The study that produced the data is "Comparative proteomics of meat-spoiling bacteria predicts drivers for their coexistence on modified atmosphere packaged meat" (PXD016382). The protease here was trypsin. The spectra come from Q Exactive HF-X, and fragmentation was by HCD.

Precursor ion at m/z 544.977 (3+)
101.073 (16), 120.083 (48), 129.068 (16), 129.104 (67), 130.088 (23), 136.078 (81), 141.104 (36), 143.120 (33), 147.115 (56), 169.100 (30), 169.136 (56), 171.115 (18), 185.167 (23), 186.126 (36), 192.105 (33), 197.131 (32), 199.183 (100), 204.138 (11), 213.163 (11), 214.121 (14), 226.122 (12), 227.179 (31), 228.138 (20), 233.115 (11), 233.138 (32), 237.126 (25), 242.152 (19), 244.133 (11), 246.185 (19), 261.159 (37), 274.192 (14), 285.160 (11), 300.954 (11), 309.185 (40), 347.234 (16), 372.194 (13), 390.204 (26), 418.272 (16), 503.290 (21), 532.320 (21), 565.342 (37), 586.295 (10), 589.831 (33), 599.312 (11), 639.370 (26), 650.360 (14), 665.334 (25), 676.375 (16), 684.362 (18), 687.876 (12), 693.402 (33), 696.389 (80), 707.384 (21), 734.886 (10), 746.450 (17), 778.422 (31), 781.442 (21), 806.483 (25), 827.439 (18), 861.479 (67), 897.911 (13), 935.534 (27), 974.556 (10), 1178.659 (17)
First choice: AGINVDKEIQFATVK
Est. probability: 99%
Modifications: none | Calculated mass: 1631.8883 Da | Share of listed intensity explained: 39% | Bonds covered: 14 of 14 | Source protein: Phosphate/phosphite/phosphonate ABC transporter substrate-binding protein (RAK27_02665, A0AAW9JMC6) | Position in protein: 182-196 | Species: Carnobacterium maltaromaticum | Stretches of unproven order: none
Labelled peaks: y(1) at 147.12 | y(2) at 246.19 | y(3) at 347.23 | y(4) at 418.27 | y(5) at 565.34 | y(6) at 693.40 | y(7) at 806.48 | y(8) at 935.53 | y(9)^2 at 532.32 | y(10) at 1178.66 | y(10)^2 at 589.83 | y(11)^2 at 639.37 | y(12)^2 at 696.39 | y(14)^2 at 781.44 | b(2) at 129.07 | b(3) at 242.15 | b(8) at 827.44 | y(1)-18 at 129.10 | y(1)-17 at 130.09 | y(6)-17 at 676.38 | y(12)-17^2 at 687.88 | a(2) at 101.07 | int GIN at 285.16 | imm(F) at 120.08